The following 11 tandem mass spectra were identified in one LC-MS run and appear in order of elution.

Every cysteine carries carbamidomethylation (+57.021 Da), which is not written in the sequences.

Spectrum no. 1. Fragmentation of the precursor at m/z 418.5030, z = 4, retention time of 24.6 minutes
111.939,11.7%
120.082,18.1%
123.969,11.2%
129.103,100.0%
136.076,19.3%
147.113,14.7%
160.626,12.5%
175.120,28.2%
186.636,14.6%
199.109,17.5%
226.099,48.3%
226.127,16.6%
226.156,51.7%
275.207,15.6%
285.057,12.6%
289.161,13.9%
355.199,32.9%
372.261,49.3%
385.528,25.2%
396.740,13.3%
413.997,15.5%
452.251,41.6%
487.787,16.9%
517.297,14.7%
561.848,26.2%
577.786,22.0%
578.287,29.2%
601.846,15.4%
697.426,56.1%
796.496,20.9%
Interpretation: KPEPPPTKVPEVPKK
Confidence in the match: 99%
Error: +3.7 ppm
Protein match: Titin (TTN, A0ABM5EUM0)
Position in protein: 12174-12188
Peaks accounted for: 129.103 (y1-H2O), 697.426 (y6), 226.156 (b2), 372.261 (y3), 452.251 (b4), 355.199 (b3), 561.848 (y10++), 796.496 (y7), 199.109 (internal-PT), 487.787 (b9++), 275.207 (y2), 413.997 (prec-H2O++++), 147.113 (y1), 186.636 (y3++)

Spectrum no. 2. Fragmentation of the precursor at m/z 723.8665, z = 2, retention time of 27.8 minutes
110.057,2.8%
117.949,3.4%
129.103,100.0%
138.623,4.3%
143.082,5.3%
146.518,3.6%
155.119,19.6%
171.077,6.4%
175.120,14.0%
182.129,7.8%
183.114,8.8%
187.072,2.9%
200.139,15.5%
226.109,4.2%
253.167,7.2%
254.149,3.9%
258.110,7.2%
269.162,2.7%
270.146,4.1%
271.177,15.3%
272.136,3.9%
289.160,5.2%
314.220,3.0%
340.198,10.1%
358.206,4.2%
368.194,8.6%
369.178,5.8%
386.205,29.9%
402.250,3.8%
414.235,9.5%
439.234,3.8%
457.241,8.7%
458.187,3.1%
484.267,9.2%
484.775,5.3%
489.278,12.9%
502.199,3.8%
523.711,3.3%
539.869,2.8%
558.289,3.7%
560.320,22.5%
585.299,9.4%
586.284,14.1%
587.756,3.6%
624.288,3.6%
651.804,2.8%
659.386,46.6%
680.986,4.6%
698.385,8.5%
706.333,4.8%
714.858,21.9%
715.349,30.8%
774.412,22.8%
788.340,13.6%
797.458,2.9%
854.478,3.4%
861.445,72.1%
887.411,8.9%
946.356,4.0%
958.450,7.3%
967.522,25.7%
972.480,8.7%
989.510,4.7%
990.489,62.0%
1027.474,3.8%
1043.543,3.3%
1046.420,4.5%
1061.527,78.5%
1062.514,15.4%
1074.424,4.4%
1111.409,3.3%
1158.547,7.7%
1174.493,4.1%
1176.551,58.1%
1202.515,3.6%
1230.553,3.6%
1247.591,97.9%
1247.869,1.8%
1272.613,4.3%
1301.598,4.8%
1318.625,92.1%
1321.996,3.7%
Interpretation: KAADAESDVASLNR
Confidence in the match: 99%
Error: +5.1 ppm
Protein match: Tropomyosin alpha-1 chain isoform X1 (TPM1, A0A6J0SVJ1)
Position in protein: 77-90
Peaks accounted for: 1247.591 (y12), 1318.625 (y13), 1061.527 (y10), 861.445 (y8), 990.489 (y9), 1176.551 (y11), 659.386 (y6), 715.349 (prec-NH3++), 386.205 (b4), 774.412 (y7), 560.320 (y5), 714.858 (prec-H2O++), 200.139 (b2), 271.177 (b3), 586.284 (b6), 175.120 (y1), 788.340 (b8), 489.278 (y4), 887.411 (b9), 183.114 (b2-NH3), 972.480 (y9-H2O), 457.241 (b5), 368.194 (b4-H2O), 182.129 (b2-H2O), 958.450 (b10), 258.110 (internal-AAD), 253.167 (b3-H2O), 369.178 (b4-NH3), 143.082 (internal-AA), 289.160 (y2), 1301.598 (y13-NH3), 1272.613 (b13), 254.149 (b3-NH3), 272.136 (y2-NH3), 402.250 (y3), 1027.474 (b11-H2O), 439.234 (b5-H2O), 558.289 (a6), 1230.553 (y12-NH3), 187.072 (internal-AD)

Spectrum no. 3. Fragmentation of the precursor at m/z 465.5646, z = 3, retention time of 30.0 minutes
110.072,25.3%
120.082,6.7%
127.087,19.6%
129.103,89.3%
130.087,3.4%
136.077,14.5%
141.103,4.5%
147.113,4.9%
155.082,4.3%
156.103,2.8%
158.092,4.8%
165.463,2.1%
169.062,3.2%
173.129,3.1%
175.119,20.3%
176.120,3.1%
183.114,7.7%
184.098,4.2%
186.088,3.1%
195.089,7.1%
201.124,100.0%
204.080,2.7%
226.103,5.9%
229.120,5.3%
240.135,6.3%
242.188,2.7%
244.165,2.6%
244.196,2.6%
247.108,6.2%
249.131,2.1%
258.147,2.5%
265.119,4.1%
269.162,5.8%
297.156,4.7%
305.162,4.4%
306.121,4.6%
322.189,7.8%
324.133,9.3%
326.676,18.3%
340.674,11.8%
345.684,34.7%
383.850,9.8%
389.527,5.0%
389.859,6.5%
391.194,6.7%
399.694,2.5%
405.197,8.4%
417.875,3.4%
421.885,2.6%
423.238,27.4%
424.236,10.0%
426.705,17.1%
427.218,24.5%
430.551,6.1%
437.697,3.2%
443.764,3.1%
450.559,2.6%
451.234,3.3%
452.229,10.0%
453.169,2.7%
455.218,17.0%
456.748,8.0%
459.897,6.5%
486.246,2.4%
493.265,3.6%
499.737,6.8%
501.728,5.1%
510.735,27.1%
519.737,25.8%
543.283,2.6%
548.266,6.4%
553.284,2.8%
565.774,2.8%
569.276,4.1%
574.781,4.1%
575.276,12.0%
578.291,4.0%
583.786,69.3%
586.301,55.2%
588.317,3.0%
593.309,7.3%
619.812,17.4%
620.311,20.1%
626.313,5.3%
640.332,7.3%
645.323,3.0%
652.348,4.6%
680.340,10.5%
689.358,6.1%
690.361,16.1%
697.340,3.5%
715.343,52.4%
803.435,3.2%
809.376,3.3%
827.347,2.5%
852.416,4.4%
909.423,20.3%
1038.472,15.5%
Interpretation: DLKEGHEYTFR
Confidence in the match: 99%
Error: +6.7 ppm
Protein match: Titin (TTN, A0ABM5EUM0)
Position in protein: 22017-22027
Peaks accounted for: 201.124 (a2), 583.786 (y9++), 586.301 (y4), 715.343 (y5), 423.238 (y3), 510.735 (y8-H2O++), 519.737 (y8++), 110.072 (Imm-H), 175.119 (y1), 909.423 (y7), 426.705 (y6++), 455.218 (y7++), 1038.472 (y8), 136.077 (Imm-Y), 575.276 (y9-NH3++), 340.674 (b6++), 680.340 (b6), 452.229 (internal-KEGH), 324.133 (internal-EGH), 405.197 (b7++), 322.189 (y2), 640.332 (y10++), 195.089 (internal-GH), 120.082 (Imm-F), 389.859 (y9+++ isotope), 240.135 (internal-KE-H2O), 247.108 (internal-YT-H2O), 229.120 (b2), 389.527 (y9+++), 158.092 (y1-NH3), 652.348 (a6), 306.121 (internal-EGH-H2O), 305.162 (y2-NH3), 852.416 (y6), 265.119 (internal-YT), 569.276 (y4-NH3), 574.781 (y9-H2O++), 697.340 (y5-H2O), 809.376 (b7), 242.188 (internal-LK), 543.283 (b5), 258.147 (internal-KE)

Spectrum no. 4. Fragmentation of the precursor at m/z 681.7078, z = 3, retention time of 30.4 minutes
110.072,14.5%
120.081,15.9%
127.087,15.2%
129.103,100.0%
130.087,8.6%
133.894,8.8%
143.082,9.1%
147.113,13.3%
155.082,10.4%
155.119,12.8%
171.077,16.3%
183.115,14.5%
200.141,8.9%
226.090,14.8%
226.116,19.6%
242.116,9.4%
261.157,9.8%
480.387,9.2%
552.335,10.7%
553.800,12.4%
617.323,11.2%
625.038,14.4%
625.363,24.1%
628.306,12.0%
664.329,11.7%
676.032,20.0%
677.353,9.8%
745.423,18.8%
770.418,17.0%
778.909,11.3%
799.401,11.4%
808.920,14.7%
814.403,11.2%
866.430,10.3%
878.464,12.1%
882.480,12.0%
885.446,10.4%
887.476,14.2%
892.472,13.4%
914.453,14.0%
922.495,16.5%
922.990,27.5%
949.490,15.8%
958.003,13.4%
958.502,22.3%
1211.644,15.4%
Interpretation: KAASFQTVSQLHKENLNK
Confidence in the match: 90%
Error: +5.2 ppm
Peaks accounted for: 129.103 (y1-H2O), 922.990 (y16++ isotope), 958.502 (y17++ isotope), 676.032 (prec-NH3+++), 745.423 (y6), 922.495 (y16++), 120.081 (Imm-F), 949.490 (y17-NH3++), 127.087 (b3-H2O++), 183.115 (b2-NH3), 110.072 (Imm-H), 958.003 (y17++), 147.113 (y1), 553.800 (y9-NH3++), 878.464 (y15-NH3++), 882.480 (y7), 617.323 (y5), 261.157 (y2), 200.141 (b2), 130.087 (y1-NH3)

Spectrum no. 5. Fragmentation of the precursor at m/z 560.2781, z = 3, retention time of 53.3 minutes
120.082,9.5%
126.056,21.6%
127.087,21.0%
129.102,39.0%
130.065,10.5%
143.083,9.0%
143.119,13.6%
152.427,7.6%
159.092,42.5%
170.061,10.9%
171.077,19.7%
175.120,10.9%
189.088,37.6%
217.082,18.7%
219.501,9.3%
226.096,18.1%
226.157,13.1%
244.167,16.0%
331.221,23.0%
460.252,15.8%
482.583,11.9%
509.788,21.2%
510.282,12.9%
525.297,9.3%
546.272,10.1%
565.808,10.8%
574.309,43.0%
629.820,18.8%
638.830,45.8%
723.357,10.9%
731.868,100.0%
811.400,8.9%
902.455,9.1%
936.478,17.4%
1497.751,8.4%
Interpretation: SEWEEVSSTVVDRR
Confidence in the match: 99%
Error: +9.9 ppm
Protein match: Titin (TTN, A0ABM5EUM0)
Position in protein: 17620-17633
Peaks accounted for: 731.868 (y12++), 638.830 (y11++), 574.309 (y10++), 159.092 (Imm-W), 189.088 (a2), 331.221 (y2), 509.788 (y9++), 629.820 (y11-H2O++), 217.082 (b2), 460.252 (y8++), 723.357 (y12-NH3++), 175.120 (y1)

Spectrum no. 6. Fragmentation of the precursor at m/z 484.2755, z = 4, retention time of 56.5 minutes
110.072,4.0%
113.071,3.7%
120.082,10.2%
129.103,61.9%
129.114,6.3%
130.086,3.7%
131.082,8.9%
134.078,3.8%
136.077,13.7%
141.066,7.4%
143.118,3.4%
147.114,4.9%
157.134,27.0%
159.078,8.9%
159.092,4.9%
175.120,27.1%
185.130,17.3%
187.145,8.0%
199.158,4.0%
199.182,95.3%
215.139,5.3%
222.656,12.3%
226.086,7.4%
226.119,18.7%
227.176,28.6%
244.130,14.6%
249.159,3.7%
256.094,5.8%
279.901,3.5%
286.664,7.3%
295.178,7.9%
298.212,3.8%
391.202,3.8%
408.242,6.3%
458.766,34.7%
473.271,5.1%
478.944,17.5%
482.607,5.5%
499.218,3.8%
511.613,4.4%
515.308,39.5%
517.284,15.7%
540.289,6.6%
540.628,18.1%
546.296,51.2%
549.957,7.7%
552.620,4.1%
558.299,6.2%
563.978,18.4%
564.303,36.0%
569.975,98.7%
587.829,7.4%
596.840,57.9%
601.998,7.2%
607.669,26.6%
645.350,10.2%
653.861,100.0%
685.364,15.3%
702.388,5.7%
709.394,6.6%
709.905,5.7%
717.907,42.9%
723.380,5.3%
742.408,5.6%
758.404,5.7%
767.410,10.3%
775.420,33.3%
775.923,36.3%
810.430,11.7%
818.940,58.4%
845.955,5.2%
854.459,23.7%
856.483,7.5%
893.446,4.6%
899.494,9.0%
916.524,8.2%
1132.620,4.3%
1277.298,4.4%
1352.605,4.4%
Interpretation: ILASDKNYITIEELRR
Confidence in the match: 99%
Error: +5.0 ppm
Protein match: Alpha-actinin-3 (ACTN3, A0A6J0V847)
Position in protein: 839-854
Peaks accounted for: 653.861 (y10++), 569.975 (y14+++), 199.182 (a2), 818.940 (y13++), 596.840 (y9++), 546.296 (y13+++), 717.907 (y11++), 515.308 (y8++), 775.923 (y12++ isotope), 458.766 (y7++), 775.420 (y12++), 227.176 (b2), 175.120 (y1), 157.134 (internal-LA-CO), 607.669 (y15+++), 854.459 (y14++), 478.944 (y11+++), 185.130 (internal-LA), 517.284 (y12+++), 685.364 (y5-NH3), 244.130 (internal-DK), 136.077 (Imm-Y), 222.656 (y3++), 810.430 (y13-NH3++), 645.350 (y10-NH3++), 899.494 (y7-NH3), 131.082 (internal-AS-CO), 159.078 (internal-AS), 916.524 (y7), 187.145 (internal-IT-CO), 141.066 (internal-AS-H2O), 587.829 (y9-H2O++), 709.394 (y11-NH3++), 408.242 (y6++), 129.114 (Imm-R), 702.388 (y5), 742.408 (b7), 215.139 (internal-IT), 298.212 (b3), 391.202 (internal-NYI)

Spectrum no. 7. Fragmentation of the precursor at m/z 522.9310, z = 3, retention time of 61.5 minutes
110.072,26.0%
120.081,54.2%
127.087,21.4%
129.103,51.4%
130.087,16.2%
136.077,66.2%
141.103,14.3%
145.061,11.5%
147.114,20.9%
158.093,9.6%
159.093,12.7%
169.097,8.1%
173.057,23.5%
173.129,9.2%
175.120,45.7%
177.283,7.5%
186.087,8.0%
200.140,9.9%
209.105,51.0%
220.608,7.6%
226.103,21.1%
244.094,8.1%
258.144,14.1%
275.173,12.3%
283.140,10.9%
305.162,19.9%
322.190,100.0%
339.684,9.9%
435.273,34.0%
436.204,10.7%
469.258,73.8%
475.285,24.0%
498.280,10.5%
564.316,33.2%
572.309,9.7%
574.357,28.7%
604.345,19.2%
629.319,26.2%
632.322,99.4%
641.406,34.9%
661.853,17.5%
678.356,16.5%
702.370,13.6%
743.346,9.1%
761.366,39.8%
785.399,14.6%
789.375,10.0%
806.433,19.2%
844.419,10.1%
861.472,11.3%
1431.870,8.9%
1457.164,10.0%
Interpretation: AHLIENQEYFFR
Confidence in the match: 99%
Error: +5.4 ppm
Protein match: Titin (TTN, A0ABM5EUM0)
Position in protein: 20137-20148
Peaks accounted for: 322.190 (b3), 632.322 (y4), 469.258 (y3), 136.077 (Imm-Y), 120.081 (Imm-F), 209.105 (b2), 175.120 (y1), 761.366 (y5), 435.273 (b4), 564.316 (b5), 110.072 (Imm-H), 305.162 (y2-NH3), 678.356 (b6), 339.684 (b6++), 158.093 (y1-NH3), 244.094 (internal-EN)

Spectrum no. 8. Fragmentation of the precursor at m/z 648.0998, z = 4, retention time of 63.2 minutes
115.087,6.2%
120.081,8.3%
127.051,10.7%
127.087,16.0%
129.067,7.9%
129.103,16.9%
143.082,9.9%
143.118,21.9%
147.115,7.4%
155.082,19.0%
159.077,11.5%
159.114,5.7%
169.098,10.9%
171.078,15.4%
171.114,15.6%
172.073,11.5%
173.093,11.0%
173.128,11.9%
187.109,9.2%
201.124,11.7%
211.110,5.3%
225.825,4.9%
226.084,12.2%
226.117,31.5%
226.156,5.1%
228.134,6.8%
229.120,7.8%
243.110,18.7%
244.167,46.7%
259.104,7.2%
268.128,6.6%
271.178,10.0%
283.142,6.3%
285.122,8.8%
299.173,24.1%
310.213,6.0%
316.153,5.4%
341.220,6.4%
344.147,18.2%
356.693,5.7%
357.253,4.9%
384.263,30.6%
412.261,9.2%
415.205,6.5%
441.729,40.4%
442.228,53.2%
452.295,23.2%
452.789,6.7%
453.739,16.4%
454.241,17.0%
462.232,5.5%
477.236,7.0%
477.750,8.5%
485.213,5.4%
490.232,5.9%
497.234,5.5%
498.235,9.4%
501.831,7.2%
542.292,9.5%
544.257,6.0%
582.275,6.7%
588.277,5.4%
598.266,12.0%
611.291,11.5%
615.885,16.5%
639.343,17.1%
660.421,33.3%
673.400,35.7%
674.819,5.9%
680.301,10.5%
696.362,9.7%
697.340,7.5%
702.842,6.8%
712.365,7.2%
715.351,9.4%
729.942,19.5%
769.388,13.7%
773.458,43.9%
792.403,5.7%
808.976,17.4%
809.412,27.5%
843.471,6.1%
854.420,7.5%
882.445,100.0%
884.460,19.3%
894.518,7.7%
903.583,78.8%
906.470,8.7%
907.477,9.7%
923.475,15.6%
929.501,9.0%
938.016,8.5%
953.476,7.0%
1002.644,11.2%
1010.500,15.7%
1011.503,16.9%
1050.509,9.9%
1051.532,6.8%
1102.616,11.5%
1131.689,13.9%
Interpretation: ATNQGGSVSGNASLDVEVPAKIHLPK
Confidence in the match: 99%
Error: +5.5 ppm
Protein match: Titin (TTN, A0ABM5EUM0)
Position in protein: 33079-33104
Peaks accounted for: 903.583 (y8), 244.167 (y2), 773.458 (y14++), 673.400 (y12++), 660.421 (internal-PAKIHL), 452.295 (y8++), 729.942 (y13++), 155.082 (b2-H2O), 243.110 (internal-QGG), 344.147 (internal-DVE), 808.976 (y15++), 129.103 (y1-H2O), 615.885 (y11++), 1131.689 (y10), 598.266 (b7-H2O), 1002.644 (y9), 173.093 (b2), 715.351 (b8), 929.501 (y18-NH3++), 938.016 (y18++), 894.518 (y17++), 697.340 (b8-H2O), 147.115 (y1), 259.104 (internal-SGN), 501.831 (y9++), 316.153 (internal-SLD), 226.156 (y2-H2O), 357.253 (y3)

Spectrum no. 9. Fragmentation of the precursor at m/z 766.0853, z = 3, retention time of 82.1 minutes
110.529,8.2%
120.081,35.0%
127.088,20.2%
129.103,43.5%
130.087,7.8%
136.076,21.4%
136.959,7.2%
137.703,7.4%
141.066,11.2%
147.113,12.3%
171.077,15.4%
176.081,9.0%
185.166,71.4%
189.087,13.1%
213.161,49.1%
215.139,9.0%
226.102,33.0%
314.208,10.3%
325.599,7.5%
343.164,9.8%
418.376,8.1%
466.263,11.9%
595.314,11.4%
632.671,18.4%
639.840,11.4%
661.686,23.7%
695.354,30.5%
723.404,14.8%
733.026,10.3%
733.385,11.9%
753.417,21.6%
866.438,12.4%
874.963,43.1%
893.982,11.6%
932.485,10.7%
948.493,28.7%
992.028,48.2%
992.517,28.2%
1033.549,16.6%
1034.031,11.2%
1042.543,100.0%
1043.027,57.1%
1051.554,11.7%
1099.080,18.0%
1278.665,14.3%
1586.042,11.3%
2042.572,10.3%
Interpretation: VLTSFGDAVKNLDNVKETFAK
Confidence in the match: 99%
Error: +10.0 ppm
Protein match: Hemoglobin subunit beta-2-like (LOC140701279, A0ABM5FVK9)
Position in protein: 68-88
Peaks accounted for: 1042.543 (y19++), 185.166 (a2), 213.161 (b2), 992.028 (y18++), 129.103 (y1-H2O), 874.963 (y16++), 120.081 (Imm-F), 948.493 (y17++), 753.417 (y13++), 1099.080 (y20++), 1033.549 (y9-H2O), 171.077 (internal-TS-H2O), 723.404 (y6), 1278.665 (y11), 189.087 (internal-TS), 866.438 (y16-NH3++), 147.113 (y1), 466.263 (y4), 1051.554 (y9), 595.314 (y5), 639.840 (y11++), 1034.031 (y19-NH3++), 314.208 (b3), 343.164 (internal-NLD), 215.139 (internal-LT), 130.087 (y1-NH3)

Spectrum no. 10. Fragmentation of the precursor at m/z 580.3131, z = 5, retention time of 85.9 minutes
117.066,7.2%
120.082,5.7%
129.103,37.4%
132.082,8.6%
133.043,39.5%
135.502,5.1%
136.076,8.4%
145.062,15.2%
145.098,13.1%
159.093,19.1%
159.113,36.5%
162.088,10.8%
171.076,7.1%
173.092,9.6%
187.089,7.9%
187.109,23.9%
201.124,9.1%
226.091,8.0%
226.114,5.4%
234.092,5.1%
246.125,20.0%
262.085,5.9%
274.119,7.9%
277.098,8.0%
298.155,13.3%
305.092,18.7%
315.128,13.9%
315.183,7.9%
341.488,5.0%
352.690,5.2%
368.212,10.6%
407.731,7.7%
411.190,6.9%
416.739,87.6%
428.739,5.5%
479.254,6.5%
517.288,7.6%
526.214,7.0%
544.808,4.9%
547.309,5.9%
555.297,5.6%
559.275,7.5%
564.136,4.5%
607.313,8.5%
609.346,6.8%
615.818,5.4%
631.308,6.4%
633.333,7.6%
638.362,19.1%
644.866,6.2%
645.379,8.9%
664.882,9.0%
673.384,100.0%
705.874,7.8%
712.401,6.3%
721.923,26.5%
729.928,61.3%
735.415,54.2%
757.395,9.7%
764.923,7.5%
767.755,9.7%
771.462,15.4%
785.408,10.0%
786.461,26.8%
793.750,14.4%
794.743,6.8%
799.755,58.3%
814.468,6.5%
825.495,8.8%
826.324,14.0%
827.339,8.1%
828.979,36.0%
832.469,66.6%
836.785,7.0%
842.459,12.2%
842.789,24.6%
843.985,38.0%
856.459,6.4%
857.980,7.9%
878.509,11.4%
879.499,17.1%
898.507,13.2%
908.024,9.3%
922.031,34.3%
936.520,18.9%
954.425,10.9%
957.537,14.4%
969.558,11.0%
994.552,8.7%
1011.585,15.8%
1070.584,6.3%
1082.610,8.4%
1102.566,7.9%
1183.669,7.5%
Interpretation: VSWKPPTDDGGADLLGYIVERREVPK
Confidence in the match: 90%
Error: +7.2 ppm
Protein match: Titin (TTN, A0ABM5EUM0)
Position in protein: 32322-32347
Peaks accounted for: 673.384 (y11++), 729.928 (y12++), 799.755 (y22+++), 843.985 (y14++), 129.103 (y1-H2O), 159.113 (a2), 786.461 (y13++), 842.789 (y23+++ isotope), 187.109 (b2), 159.093 (Imm-W), 936.520 (y17++), 879.499 (y15++), 842.459 (y23+++), 757.395 (b21+++), 908.024 (y16++), 664.882 (y11-NH3++), 136.076 (Imm-Y), 526.214 (internal-PPTDD), 411.190 (internal-PPTD), 644.866 (y10++)
Probable second peptide in the scan: SGCTASVDVLDRIIPPSFTRK (4+, m/z 580.56): 145.062 (b2), 305.092 (b3), 638.362 (y5), 735.415 (y6), 832.469 (y7)

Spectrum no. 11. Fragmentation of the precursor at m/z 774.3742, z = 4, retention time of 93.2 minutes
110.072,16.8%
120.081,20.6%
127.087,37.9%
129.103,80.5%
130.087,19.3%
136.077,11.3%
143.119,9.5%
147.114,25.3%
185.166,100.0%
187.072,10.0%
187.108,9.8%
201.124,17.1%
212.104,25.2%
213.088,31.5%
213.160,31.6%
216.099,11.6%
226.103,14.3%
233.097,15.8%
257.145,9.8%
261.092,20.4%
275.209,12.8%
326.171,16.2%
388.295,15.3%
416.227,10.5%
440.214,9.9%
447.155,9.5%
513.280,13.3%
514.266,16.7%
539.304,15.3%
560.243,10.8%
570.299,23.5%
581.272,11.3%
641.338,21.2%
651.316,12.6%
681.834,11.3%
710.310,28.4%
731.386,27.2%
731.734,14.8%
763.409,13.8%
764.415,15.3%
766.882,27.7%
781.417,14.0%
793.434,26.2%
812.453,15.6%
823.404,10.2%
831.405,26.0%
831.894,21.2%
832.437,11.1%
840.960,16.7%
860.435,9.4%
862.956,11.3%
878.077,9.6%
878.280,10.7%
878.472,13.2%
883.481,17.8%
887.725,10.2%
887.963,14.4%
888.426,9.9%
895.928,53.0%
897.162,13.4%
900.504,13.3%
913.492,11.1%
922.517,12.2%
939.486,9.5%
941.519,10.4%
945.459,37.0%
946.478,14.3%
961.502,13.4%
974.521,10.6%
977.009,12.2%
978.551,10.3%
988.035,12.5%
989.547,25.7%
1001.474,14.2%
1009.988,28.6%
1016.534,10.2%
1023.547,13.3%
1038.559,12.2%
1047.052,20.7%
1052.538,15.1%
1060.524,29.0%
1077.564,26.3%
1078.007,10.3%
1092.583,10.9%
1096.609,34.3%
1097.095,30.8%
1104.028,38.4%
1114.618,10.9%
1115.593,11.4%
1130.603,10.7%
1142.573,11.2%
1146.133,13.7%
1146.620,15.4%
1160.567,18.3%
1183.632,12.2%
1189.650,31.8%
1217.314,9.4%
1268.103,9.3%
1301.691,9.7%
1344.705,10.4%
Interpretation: MEADISQLSTEVEEAVQECRNAEEKAK
Confidence in the match: 90%
Error: +14.4 ppm
Peaks accounted for: 129.103 (y1-H2O), 895.928 (y15++), 1104.028 (y19++), 945.459 (y16++), 1060.524 (y18++), 1009.988 (y17++), 766.882 (y13++), 831.405 (y14++), 147.114 (y1), 261.092 (b2), 130.087 (y1-NH3), 1160.567 (y20++), 201.124 (y2-NH3), 233.097 (a2), 1001.474 (y17-NH3++), 681.834 (y11++), 560.243 (b5), 888.426 (b8), 447.155 (b4), 1268.103 (y22++)

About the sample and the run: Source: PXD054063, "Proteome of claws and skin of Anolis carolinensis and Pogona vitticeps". The study's record names Anolis carolinensis and Pogona vitticeps. Conditions of this sample: material: back skin. Cleavage enzyme: trypsin. Precursors were fragmented using HCD; instrument: Orbitrap Exploris 480.